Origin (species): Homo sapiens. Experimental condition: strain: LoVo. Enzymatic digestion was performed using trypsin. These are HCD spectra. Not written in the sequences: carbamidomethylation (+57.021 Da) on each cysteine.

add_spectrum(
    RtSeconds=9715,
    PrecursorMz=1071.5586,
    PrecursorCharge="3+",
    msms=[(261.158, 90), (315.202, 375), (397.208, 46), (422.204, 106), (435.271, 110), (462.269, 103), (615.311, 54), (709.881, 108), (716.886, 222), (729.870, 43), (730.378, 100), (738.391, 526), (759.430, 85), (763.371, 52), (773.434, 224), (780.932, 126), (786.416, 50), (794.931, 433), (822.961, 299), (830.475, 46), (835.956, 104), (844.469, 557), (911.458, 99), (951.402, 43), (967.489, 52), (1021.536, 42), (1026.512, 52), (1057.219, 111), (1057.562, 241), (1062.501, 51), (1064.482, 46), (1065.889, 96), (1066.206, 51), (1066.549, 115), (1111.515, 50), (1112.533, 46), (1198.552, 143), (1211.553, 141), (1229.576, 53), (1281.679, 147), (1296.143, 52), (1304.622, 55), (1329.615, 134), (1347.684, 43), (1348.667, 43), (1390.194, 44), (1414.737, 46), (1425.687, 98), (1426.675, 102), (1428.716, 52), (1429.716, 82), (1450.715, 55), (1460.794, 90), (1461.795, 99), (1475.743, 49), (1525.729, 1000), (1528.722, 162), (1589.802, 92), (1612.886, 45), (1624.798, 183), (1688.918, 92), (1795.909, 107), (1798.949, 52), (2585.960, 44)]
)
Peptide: [Carbamyl]-LALHKQFASLEHGIVPVTSDCQYLFPAK (prob. 90%)
Formula: C147H226N38O41S | Calculated monoisotopic mass: 3211.6488 Da | Explained intensity: 51% | Backbone bonds with an ion: 9 of 27 | Species: Homo sapiens | Order not fixed by the main ion series: L1-E11, P16-V17, T18-D20, C21-L24, P26-K28
Peaks accounted for:
1525.729	y13
844.469	b15^2
738.391	b13^2
794.931	b14^2
315.202	y3
1624.798	y14
1281.679	b11
1211.553	y10-NH3
1329.615	y11
709.881	b12^2
835.956	b15-NH3^2
462.269	y4
1065.889	precursor-NH3^3
261.158	LF internal
763.371	y13^2
1026.512	y8
786.416	b14-NH3^2
729.870	b13-NH3^2